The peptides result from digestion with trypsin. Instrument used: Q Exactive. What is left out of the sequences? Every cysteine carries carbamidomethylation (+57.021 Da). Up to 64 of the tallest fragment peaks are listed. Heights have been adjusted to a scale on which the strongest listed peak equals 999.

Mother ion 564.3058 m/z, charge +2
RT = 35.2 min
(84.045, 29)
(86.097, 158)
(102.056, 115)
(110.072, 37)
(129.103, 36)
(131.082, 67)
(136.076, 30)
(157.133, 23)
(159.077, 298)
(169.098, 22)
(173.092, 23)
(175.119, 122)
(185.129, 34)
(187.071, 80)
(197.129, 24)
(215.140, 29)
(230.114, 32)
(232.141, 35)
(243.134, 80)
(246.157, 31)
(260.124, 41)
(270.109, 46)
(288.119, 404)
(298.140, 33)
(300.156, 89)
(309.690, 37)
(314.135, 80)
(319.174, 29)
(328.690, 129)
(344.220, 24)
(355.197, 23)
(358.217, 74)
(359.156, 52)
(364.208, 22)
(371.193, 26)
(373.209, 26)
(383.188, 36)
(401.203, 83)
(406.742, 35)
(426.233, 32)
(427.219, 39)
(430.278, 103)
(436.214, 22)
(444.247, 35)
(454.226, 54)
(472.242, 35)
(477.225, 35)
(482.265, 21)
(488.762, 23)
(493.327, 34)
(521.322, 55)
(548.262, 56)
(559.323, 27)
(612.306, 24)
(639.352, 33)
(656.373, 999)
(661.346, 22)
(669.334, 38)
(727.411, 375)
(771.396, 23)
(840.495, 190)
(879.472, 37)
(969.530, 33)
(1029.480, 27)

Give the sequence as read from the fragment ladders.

Neutral precursor mass: 1126.597 Da, from m/z 564.3058 at charge 2+.

y series read C-terminus first; origin at water plus a proton (19.018):
y1 175.119: +156.101 = R
y2 246.157: +71.038 = A
y4 430.278: +184.121 = maybe A + L/I; order not shown
y5 559.323: +129.045 = E
y6 656.373: +97.050 = P
y7 727.411: +71.038 = A
y8 840.495: +113.084 = L/I
y9 969.530: +129.035 = E
From the end of the y ladder to the whole peptide (MH+): 158.07 = maybe A + S, or G + T; order not shown

Reading from the N-terminal end, the b series starts at a proton (1.007):
b2 159.077: +158.070 = maybe A + S, or G + T; order not shown
b3 288.119: +129.042 = E
b4 401.203: +113.084 = L/I
b5 472.242: +71.039 = A

So far the sequence reads [158.070 Da]ELAPE[184.121 Da]AR, with masses in place of the unread parts. Read L as L or I.

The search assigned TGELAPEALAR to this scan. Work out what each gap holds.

Gap 158.070 -> TG (158.069)
Gap 184.121 -> AL (184.121)
The whole peptide comes to 1126.598 Da, against 1126.597 measured.

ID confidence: very high
Annotated peaks: 656.373 = y6, 288.119 = b3, 727.411 = y7, 159.077 = b2, 840.495 = y8, 86.097 = imm(L/I), 328.690 = y6^2, 175.119 = y1, 102.056 = imm(E), 430.278 = y4, 300.156 = int. GEL, 401.203 = b4, 187.071 = int. GE, 243.134 = int. EL, 131.082 = a2, 454.226 = b5-18, 270.109 = b3-18, 260.124 = a3, 472.242 = b5, 444.247 = a5, 185.129 = int. LA, 298.140 = int. APE, 969.530 = y9, 639.352 = y6-17, 246.157 = y2, 215.140 = int. EL-28, 84.045 = imm(E-18), 559.323 = y5, 373.209 = a4, 371.193 = int. GELA, 157.133 = int. LA-28, 169.098 = int. AP, 364.208 = y7^2
Probable second peptide in the scan: ARPPVPPPPIGPAPDGR [z=3] - 232.141 = y2, 521.322 = b5, 612.306 = y6, 669.334 = y7, 879.472 = y9